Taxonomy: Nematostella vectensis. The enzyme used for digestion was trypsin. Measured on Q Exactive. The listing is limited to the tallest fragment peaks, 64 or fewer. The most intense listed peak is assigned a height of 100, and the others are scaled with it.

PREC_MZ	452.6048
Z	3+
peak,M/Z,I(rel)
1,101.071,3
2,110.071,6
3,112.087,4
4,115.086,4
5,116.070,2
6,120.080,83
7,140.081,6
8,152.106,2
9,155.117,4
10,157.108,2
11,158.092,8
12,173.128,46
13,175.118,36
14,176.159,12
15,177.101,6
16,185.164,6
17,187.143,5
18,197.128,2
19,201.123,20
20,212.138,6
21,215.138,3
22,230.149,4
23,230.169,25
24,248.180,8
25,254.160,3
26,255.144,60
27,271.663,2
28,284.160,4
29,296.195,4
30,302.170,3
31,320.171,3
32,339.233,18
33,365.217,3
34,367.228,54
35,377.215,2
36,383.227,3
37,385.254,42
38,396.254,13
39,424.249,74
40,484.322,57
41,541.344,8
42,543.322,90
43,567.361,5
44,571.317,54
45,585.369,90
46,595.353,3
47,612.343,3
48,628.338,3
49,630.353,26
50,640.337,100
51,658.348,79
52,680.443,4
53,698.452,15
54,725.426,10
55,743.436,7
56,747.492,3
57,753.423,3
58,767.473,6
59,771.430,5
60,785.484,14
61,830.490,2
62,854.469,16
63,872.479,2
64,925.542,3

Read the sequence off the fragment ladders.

The precursor is at m/z 452.6048, its charge is 3+, and its neutral mass is 1354.793 Da.

y-ion series, C-terminus onward, starting at 19.018 (water plus a proton):
y1 175.118: +156.100 = R
y3 385.254: +210.136 = a gap that could be L/I + P
y4 484.322: +99.068 = V
y5 585.369: +101.047 = T
y6 698.452: +113.083 = L/I
y7 785.484: +87.032 = S
Going from the last y ion to the whole peptide (MH+): 570.32 = residues left unassigned

Here is the b series, read from the N-terminus and starting from a proton (1.007):
b1 367.228: +366.221 = H with the terminal +229.16
b2 424.249: +57.021 = G
b3 571.317: +147.068 = F
b4 658.348: +87.031 = S
b5 771.430: +113.082 = L/I
b6 872.479: +101.049 = T

So far the sequence reads (+229.16)-HGFSLTV<gap 210.136>R, with masses in place of the unread parts. L = Leu or Ile.

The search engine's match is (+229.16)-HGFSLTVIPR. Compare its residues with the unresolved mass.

IP accounts for the 210.136 gap (calc. 210.137).
Its calculated mass is 1354.792 Da, and the precursor gives 1354.793.

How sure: 99%
Interpreted peaks: 110.071 imm H; 112.087 imm R-NH3; 120.080 imm F; 157.108 y1-H2O; 158.092 y1-NH3; 173.128 internal-SL-CO; 175.118 y1; 187.143 internal-LT-CO; 197.128 internal-LT-H2O; 201.123 internal-SL; 215.138 internal-LT; 230.169 cleaved tag; 254.160 y2-H2O; 255.144 y2-NH3; 284.160 internal-SLT-H2O; 302.170 internal-SLT; 339.233 a1; 367.228 b1; 377.215 b5-H2O^2; 385.254 y3; 396.254 a2; 424.249 b2; 484.322 y4; 543.322 a3; 567.361 y5-H2O; 571.317 b3; 585.369 y5; 630.353 a4; 640.337 b4-H2O; 658.348 b4; 680.443 y6-H2O; 698.452 y6; 743.436 a5; 753.423 b5-H2O; 767.473 y7-H2O; 771.430 b5; 785.484 y7; 854.469 b6-H2O; 872.479 b6